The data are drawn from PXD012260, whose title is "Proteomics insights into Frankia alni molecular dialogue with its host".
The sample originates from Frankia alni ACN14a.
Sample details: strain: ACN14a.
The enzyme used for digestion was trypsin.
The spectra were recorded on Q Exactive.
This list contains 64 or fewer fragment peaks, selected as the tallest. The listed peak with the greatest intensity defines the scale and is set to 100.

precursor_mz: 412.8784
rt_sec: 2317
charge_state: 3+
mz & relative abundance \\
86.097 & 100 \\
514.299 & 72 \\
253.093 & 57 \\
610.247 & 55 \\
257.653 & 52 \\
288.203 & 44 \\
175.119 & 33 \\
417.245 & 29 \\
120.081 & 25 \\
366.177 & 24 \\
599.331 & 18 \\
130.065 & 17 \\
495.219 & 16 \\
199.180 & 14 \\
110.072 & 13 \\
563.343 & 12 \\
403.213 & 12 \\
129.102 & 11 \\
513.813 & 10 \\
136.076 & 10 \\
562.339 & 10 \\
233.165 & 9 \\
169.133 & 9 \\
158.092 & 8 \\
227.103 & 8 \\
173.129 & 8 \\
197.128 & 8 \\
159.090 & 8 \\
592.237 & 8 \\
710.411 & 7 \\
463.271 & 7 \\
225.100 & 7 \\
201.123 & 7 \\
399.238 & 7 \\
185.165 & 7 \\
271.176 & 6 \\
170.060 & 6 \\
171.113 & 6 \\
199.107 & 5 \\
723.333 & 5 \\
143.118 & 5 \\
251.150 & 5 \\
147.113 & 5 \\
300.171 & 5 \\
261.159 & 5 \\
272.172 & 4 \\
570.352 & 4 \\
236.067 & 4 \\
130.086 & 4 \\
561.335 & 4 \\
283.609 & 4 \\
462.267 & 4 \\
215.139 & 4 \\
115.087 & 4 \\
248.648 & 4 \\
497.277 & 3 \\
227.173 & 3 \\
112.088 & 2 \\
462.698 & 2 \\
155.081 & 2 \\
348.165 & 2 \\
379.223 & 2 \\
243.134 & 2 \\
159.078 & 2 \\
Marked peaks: {"175.119": "y1", "288.203": "y2", "417.245": "y3", "514.299": "y4", "257.653": "y4++", "253.093": "b2", "366.177": "b3", "495.219": "b4", "610.247": "b5", "723.333": "b6", "158.092": "y1-NH3", "271.176": "y2-NH3", "399.238": "y3-H2O", "497.277": "y4-NH3", "248.648": "y4-H2O++", "348.165": "b3-H2O", "592.237": "b5-H2O", "225.100": "a2", "199.107": "int PE-CO", "215.139": "int LE-CO", "227.103": "int PE", "243.134": "int LE", "251.150": "int HL", "86.097": "imm L/I", "110.072": "imm H", "112.088": "imm R-NH3"}
Potential peptides: {"DHLEDLPEIR": "near certain, 99%"}
Formula: C53H85N15O19
Mass error: -1.0 ppm
Share of listed intensity explained: 67%
Backbone bonds with an ion: 8 of 9